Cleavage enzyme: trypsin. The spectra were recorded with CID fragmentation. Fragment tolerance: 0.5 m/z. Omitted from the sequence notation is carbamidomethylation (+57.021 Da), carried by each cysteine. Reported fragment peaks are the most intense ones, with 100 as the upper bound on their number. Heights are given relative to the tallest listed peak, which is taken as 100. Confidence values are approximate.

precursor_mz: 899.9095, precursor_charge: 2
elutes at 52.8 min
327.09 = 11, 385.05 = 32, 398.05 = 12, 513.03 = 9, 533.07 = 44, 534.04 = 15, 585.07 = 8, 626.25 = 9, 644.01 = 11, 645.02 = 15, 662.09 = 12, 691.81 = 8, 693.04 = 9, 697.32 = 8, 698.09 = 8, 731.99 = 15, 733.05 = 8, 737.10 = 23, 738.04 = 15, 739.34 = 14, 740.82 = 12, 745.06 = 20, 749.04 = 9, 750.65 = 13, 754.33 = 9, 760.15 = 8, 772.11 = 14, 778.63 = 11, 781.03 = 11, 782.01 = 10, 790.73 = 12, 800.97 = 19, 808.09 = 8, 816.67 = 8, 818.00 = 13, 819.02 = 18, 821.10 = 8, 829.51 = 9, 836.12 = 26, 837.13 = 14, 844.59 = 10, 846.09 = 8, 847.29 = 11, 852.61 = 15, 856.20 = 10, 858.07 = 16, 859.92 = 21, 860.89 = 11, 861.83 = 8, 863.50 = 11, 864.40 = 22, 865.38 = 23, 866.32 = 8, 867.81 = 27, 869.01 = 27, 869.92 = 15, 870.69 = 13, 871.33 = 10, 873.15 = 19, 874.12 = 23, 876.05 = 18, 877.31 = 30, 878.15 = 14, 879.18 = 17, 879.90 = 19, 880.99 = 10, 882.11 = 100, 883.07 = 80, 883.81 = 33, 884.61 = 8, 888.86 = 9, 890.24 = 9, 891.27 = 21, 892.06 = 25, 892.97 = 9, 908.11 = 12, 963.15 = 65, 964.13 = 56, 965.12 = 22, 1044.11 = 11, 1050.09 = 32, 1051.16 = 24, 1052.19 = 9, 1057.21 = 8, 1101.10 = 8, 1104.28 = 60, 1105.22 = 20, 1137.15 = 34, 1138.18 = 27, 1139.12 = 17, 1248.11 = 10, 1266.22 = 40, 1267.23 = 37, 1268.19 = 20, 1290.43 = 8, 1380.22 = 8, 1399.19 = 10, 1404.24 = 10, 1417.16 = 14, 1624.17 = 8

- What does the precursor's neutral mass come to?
  1797.804 Da, the result of (m/z minus 1.00728) times 2.

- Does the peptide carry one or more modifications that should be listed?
  Yes. Modification(s): oxidation on M2.

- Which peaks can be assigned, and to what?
  m/z 737.10: y6
m/z 963.15: y8
m/z 1050.09: y9
m/z 1137.15: y10
m/z 790.73: y14^2
m/z 864.40: y15^2
m/z 749.04: b7
m/z 836.12: b8
m/z 1380.22: b13
m/z 644.01: b6-H2O
m/z 645.02: b6-NH3
m/z 731.99: b7-NH3
m/z 818.00: b8-H2O
m/z 819.02: b8-NH3
m/z 1044.11: b10-H2O
m/z 1101.10: b11-H2O
m/z 808.09: a8
m/z 533.07: y4 or b5
m/z 662.09: b6 or y5-H2O
m/z 1266.22: y11 or b12
m/z 733.05: b7-NH3+i
m/z 837.13: b8+i
m/z 1051.16: y9+i
m/z 1138.18: y10+i

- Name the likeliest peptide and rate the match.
  AM(ox)SNIESSPEGFNMLR (near certain)